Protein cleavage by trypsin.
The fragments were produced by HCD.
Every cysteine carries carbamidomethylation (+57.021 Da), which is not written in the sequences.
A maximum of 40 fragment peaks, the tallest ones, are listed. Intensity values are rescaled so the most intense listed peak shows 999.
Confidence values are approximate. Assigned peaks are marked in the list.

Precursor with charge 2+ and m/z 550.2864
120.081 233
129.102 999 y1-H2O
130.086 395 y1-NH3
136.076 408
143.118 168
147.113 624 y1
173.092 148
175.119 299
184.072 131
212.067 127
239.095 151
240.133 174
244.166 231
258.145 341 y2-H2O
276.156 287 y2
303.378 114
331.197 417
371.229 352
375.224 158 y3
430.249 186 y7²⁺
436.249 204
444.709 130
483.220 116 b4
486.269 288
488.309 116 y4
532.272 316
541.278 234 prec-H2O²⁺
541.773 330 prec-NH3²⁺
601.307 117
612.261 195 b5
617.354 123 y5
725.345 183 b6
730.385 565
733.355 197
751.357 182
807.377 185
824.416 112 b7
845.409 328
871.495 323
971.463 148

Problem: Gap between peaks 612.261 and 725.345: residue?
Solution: The gap amounts to 113.084; the matching residue is leucine or isoleucine (L/I) at residue mass 113.084.

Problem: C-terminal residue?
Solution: Lysine (K)

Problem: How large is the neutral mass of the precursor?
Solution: With 1.00728 as the proton mass, (m/z − 1.00728) × 2 = 1098.558 Da.

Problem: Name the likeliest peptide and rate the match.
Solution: [Gln->pyro-Glu]-QEKNELVEK
Certainty: 99%
Runners-up: none close

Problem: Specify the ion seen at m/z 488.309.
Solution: The annotation at m/z 488.309 is y4, which stands for the last 4 residues (LVEK), charge 1+.

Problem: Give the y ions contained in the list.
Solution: y1, y2, y3, y4, y5 and y7.